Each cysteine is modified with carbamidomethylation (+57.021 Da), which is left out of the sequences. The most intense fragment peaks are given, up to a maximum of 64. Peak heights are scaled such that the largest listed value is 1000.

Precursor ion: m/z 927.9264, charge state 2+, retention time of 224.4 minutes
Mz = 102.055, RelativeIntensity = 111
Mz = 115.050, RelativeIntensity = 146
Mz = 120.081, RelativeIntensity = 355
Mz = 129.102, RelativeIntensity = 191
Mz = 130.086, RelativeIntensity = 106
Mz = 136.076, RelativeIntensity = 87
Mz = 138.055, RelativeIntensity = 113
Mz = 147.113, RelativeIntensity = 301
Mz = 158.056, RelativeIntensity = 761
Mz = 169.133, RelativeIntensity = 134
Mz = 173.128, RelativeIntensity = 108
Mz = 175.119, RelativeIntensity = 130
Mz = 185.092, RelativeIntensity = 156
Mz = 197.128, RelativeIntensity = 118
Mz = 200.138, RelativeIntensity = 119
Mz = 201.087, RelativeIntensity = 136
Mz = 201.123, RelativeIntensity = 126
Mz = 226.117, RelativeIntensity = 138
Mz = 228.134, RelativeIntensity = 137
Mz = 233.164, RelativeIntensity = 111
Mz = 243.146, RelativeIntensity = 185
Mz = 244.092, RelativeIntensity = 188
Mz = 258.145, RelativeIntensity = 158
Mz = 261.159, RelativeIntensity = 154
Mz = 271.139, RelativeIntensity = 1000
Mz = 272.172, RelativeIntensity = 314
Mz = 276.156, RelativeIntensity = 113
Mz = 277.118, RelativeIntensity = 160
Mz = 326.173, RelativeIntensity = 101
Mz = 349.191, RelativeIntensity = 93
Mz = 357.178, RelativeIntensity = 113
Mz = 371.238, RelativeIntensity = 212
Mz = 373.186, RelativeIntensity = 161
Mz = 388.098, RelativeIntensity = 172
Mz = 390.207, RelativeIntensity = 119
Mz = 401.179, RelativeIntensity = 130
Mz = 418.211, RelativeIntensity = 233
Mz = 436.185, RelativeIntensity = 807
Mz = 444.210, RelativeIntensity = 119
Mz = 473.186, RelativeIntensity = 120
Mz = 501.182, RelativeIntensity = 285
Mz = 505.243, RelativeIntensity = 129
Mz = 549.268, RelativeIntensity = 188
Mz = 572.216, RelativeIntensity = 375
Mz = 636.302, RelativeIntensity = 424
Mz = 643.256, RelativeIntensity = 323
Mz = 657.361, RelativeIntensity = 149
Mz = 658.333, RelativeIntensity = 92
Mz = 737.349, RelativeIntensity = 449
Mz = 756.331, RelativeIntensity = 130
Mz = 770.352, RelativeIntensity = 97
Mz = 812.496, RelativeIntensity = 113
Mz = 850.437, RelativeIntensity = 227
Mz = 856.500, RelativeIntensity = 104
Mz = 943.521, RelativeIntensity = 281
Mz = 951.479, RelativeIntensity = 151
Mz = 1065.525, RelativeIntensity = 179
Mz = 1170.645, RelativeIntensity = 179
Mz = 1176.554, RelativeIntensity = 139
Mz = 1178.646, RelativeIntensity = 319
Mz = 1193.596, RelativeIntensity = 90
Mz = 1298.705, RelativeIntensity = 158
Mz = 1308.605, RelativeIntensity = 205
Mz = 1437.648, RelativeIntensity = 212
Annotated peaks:
y1: 147.113
y2: 276.156
y3: 436.185
y4: 549.268
y5: 636.302
y6: 737.349
y7: 850.437
y8: 951.479
y9: 1065.525
y11: 1308.605
y12: 1437.648
b1: 158.056
b2: 271.139
b3: 418.211
y1-H2O: 129.102
y1-NH3: 130.086
y2-H2O: 258.145
y10-NH3: 1176.554
b3-NH3: 401.179
a2: 243.146
int(SI-CO): 173.128
int(SI): 201.123
int(LF-CO): 233.164
int(DQ): 244.092
int(LF): 261.159
int(FE): 277.118
immonium E: 102.055
immonium F: 120.081
Proposed peptides:
* [+43.0058]-NLFEDQNTLTSICEK 99%
Share of listed intensity explained: 56%
Backbone bonds with an ion: 13 of 14
From protein: Exportin-2 (CSE1L, P55060)
Location: 332-346
Protein's organism: Homo sapiens
Neutral mass: 1853.838 Da

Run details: Derived from Homo sapiens. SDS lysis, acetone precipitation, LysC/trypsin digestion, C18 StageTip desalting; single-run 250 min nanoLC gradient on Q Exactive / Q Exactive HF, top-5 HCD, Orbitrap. Sample details: material: cell line; strain: PEO4. Protein cleavage by trypsin. Precursor fragmentation: HCD.